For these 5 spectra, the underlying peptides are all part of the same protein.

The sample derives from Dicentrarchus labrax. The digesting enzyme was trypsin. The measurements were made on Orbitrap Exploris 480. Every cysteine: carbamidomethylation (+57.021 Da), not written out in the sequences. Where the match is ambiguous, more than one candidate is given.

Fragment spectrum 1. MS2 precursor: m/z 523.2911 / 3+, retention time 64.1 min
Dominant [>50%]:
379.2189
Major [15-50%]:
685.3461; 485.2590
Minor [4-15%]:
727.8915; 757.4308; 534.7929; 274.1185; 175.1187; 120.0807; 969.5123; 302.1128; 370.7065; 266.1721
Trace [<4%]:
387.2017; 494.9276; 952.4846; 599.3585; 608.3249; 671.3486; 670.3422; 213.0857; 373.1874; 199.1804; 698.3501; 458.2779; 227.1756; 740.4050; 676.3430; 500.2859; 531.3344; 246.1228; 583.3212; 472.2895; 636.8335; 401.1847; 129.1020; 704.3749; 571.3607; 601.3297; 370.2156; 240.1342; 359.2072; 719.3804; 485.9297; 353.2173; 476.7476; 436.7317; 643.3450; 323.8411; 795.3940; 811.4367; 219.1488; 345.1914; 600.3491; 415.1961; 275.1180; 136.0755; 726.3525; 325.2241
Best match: ILS[-18.0106]GFVPDPESLRR (0.90)
Peak labels:
* 175.1187 = y1
* 531.3344 = y4
* 266.1721 = y4²⁺
* 757.4308 = y6
* 379.2189 = y6²⁺
* 436.7317 = y7²⁺
* 969.5123 = y8
* 485.2590 = y8²⁺
* 534.7929 = y9²⁺
* 608.3249 = y10²⁺
* 636.8335 = y11²⁺
* 671.3486 = y12²⁺
* 727.8915 = y13²⁺
* 227.1756 = b2
* 353.2173 = b4
* 500.2859 = b5
* 599.3585 = b6
* 811.4367 = b8
* 643.3450 = y5-NH3
* 740.4050 = y6-NH3
* 370.2156 = y6-H2O²⁺
* 370.7065 = y6-NH3²⁺
* 952.4846 = y8-NH3
* 476.7476 = y8-NH3²⁺
* 719.3804 = y13-NH3²⁺
* 199.1804 = a2
* 325.2241 = a4
* 472.2895 = a5
* 571.3607 = a6
* 213.0857 = int. PD
* 240.1342 = int. LS[-18.0106]G
* 274.1185 = int. S[-18.0106]GF
* 373.1874 = int. S[-18.0106]GFV
* 387.2017 = int. LS[-18.0106]GF
* 583.3212 = int. PESLR
* 120.0807 = F immonium

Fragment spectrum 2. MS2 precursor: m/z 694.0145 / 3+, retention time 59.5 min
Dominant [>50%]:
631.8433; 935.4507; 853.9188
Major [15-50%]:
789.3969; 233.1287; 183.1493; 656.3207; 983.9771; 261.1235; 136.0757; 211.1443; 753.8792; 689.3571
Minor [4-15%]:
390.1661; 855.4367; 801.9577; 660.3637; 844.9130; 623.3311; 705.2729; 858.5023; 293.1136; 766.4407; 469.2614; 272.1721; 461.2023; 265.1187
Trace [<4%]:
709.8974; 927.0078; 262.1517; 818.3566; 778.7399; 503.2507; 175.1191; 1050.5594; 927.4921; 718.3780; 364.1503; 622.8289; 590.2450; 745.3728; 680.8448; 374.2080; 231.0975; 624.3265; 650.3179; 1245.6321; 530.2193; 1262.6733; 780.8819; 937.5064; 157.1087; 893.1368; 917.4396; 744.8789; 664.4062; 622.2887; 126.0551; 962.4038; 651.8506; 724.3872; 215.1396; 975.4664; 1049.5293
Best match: IPYEAEDPVECLHVRPR (0.99)
Peak labels:
* 175.1191 = y1
* 272.1721 = y2
* 664.4062 = y5
* 469.2614 = y7²⁺
* 1262.6733 = y10
* 631.8433 = y10²⁺
* 689.3571 = y11²⁺
* 753.8792 = y12²⁺
* 789.3969 = y13²⁺
* 853.9188 = y14²⁺
* 935.4507 = y15²⁺
* 983.9771 = y16²⁺
* 656.3207 = y16³⁺
* 211.1443 = b2
* 374.2080 = b3
* 503.2507 = b4
* 818.3566 = b7
* 157.1087 = y1-H2O
* 1049.5293 = y8-NH3
* 623.3311 = y10-NH3²⁺
* 680.8448 = y11-NH3²⁺
* 744.8789 = y12-H2O²⁺
* 780.8819 = y13-NH3²⁺
* 844.9130 = y14-H2O²⁺
* 975.4664 = y16-NH3²⁺
* 183.1493 = a2
* 233.1287 = int. PY-CO
* 261.1235 = int. PY
* 265.1187 = int. YE-CO
* 293.1136 = int. YE
* 364.1503 = int. YEA
* 390.1661 = int. PYE
* 461.2023 = int. PYEA
* 590.2450 = int. PYEAE
* 705.2729 = int. PYEAED
* 136.0757 = Y immonium

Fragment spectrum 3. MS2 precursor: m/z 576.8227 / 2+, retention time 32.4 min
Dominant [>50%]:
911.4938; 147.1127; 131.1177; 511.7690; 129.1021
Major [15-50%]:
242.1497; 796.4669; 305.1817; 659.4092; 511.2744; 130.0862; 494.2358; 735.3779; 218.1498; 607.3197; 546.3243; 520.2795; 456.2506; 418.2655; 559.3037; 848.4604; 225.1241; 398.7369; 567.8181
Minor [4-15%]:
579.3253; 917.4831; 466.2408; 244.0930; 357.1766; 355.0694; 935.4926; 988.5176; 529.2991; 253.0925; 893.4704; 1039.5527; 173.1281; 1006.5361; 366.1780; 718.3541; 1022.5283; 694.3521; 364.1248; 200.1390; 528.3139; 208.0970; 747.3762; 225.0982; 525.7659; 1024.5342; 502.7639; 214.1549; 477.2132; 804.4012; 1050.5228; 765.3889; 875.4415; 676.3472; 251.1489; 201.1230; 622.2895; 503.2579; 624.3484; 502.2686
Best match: LQDHLQLSAK (0.99)
Peak labels:
* 147.1127 = y1
* 218.1498 = y2
* 305.1817 = y3
* 418.2655 = y4
* 546.3243 = y5
* 659.4092 = y6
* 796.4669 = y7
* 398.7369 = y7²⁺
* 911.4938 = y8
* 456.2506 = y8²⁺
* 1039.5527 = y9
* 520.2795 = y9²⁺
* 242.1497 = b2
* 357.1766 = b3
* 494.2358 = b4
* 607.3197 = b5
* 735.3779 = b6
* 848.4604 = b7
* 935.4926 = b8
* 1006.5361 = b9
* 129.1021 = y1-H2O
* 130.0862 = y1-NH3
* 200.1390 = y2-H2O
* 201.1230 = y2-NH3
* 528.3139 = y5-H2O
* 529.2991 = y5-NH3
* 1022.5283 = y9-NH3
* 511.2744 = y9-H2O²⁺
* 511.7690 = y9-NH3²⁺
* 225.1241 = b2-NH3
* 477.2132 = b4-NH3
* 718.3541 = b6-NH3
* 917.4831 = b8-H2O
* 988.5176 = b9-H2O
* 214.1549 = a2
* 466.2408 = a4
* 579.3253 = a5
* 567.8181 = precursor-H2O²⁺
* 225.0982 = int. DH-CO
* 244.0930 = int. QD
* 251.1489 = int. HL
* 253.0925 = int. DH
* 366.1780 = int. DHL

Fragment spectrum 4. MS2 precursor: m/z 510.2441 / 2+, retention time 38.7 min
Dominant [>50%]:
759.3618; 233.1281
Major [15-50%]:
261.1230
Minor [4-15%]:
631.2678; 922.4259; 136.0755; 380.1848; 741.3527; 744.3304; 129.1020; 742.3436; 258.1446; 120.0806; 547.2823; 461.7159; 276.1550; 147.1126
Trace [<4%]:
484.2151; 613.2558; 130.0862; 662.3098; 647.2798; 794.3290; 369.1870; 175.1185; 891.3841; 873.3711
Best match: PYPDRDEK (0.99)
Peak labels:
* 147.1126 = y1
* 276.1550 = y2
* 547.2823 = y4
* 662.3098 = y5
* 759.3618 = y6
* 380.1848 = y6²⁺
* 922.4259 = y7
* 461.7159 = y7²⁺
* 261.1230 = b2
* 744.3304 = b6
* 873.3711 = b7
* 129.1020 = y1-H2O
* 130.0862 = y1-NH3
* 258.1446 = y2-H2O
* 741.3527 = y6-H2O
* 233.1281 = a2
* 369.1870 = int. PDR
* 484.2151 = int. PDRD
* 613.2558 = int. PDRDE
* 136.0755 = Y immonium

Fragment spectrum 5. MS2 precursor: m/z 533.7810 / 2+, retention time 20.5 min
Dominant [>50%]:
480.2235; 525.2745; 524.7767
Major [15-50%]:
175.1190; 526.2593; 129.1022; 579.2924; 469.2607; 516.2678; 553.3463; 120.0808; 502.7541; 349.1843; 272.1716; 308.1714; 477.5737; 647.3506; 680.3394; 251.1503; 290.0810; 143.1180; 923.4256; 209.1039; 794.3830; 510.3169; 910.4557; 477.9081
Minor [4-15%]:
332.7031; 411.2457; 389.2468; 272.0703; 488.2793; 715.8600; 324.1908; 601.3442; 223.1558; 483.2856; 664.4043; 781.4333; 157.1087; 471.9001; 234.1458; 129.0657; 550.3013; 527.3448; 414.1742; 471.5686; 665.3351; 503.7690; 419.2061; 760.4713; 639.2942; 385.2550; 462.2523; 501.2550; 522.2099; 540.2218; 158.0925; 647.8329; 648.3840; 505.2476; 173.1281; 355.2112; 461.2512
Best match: ECLHVRPR (0.99)
Peak labels:
* 175.1190 = y1
* 272.1716 = y2
* 527.3448 = y4
* 664.4043 = y5
* 332.7031 = y5²⁺
* 389.2468 = y6²⁺
* 469.2607 = y7²⁺
* 290.0810 = b2
* 540.2218 = b4
* 639.2942 = b5
* 157.1087 = y1-H2O
* 158.0925 = y1-NH3
* 411.2457 = y3-NH3
* 510.3169 = y4-NH3
* 324.1908 = y5-NH3²⁺
* 272.0703 = b2-H2O
* 522.2099 = b4-H2O
* 524.7767 = precursor-H2O²⁺
* 525.2745 = precursor-NH3²⁺

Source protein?
Alpha-2-macroglobulin (LOC127362165, A0A8P4G730).

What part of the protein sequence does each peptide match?
LQDHLQLSAK (324-333), IPYEAEDPVECLHVRPR (641-657), ECLHVRPR (650-657), PYPDRDEK (662-669), ILSGFVPDPESLRR (1374-1387).

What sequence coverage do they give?
3% of the protein: 49 of 1460 residues.